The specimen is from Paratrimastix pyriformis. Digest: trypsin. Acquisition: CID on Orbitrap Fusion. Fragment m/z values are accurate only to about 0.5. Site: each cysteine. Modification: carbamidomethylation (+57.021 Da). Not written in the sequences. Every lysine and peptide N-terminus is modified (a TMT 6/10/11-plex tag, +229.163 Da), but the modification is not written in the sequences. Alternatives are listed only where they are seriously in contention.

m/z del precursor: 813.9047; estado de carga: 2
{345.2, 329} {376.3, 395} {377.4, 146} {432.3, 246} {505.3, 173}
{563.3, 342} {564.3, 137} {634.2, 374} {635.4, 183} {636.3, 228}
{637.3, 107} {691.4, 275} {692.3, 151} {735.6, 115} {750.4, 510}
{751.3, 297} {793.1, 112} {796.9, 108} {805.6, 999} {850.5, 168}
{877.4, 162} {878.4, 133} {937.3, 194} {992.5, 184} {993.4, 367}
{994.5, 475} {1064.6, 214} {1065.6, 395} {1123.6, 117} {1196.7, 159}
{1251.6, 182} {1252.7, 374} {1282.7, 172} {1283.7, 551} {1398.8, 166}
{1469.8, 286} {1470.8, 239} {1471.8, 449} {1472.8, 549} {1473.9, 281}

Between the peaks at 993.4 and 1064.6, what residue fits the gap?
With a residue mass of 71.0, alanine (A) matches the gap of 71.2.

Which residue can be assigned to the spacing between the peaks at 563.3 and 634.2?
Observed difference: 70.9. Matching residue: alanine (A). Residue mass: 71.0.

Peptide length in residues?
The peptide has 10 residues.

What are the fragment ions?
376.3 = y1 | 505.3 = y2 | 636.3 = y3 | 750.4 = y4 | 993.4 = y6 | 1064.6 = y7 | 1282.7 = y9 | 345.2 = b1 | 432.3 = b2 | 563.3 = b3 | 634.2 = b4 | 691.4 = b5 | 877.4 = b6 | 1251.6 = b9 | 377.4 = y1 iso1 | 564.3 = b3 iso1 | 637.3 = y3 iso1 | 692.3 = b5 iso1 | 751.3 = y4 iso1

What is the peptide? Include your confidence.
{"DSMAGWNMEK": "high"}

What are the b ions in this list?
b1, b2, b3, b4, b5, b6 and b9.

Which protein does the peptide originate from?
Uncharacterized protein (PAPYR_8662, A0ABQ8UA87), residues 949 to 958.